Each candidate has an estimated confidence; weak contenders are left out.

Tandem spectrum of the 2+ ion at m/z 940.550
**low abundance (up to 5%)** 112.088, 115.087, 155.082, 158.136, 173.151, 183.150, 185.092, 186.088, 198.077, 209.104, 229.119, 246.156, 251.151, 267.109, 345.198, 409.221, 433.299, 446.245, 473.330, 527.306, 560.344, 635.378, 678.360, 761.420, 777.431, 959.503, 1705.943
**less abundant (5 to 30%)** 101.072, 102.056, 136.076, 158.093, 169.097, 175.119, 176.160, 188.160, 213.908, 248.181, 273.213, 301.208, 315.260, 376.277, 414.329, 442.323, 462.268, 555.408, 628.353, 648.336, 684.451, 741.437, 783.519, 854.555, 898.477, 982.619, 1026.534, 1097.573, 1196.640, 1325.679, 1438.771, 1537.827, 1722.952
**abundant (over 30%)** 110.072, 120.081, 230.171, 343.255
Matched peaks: 230.171 cleaved tag | 343.255 b(1) | 110.072 imm H | 442.323 b(2) | 684.451 b(4) | 315.260 a(1) | 175.119 y(1) | 1438.771 y(13) | 555.408 b(3) | 1097.573 y(10) | 783.519 b(5) | 982.619 b(7) | 854.555 b(6) | 1196.640 y(11) | 1537.827 y(14) | 1325.679 y(12) | 462.268 y(4) | 101.072 imm Q | 898.477 y(8) | 414.329 a(2) | 648.336 y(6) | 102.056 imm E | 1026.534 y(9) | 158.093 y(1)-NH3 | 761.420 y(7) | 229.119 int(EV) | 251.151 int(HL) | 112.088 imm R-NH3 | 560.344 b(8) 2+
Candidate peptides:
#1 [TMT6plex]-LVLEVAQHLGESTVR [99%]
Modifications: a TMT 6/10/11-plex tag on the N-terminus; Molecular formula: C80[13C]4H143N22[15N]O25; Theoretical neutral mass: 1879.0730 Da; Share of listed intensity explained: 70%; Measured neutral mass: 1879.085 Da; Order not fixed by the main ion series: G10-E11, S12-V14

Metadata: The origin of the sample is Mus musculus. Sample conditions: material: skeletal muscle. Proteolysis: trypsin. The instrument in this experiment was Q Exactive HF.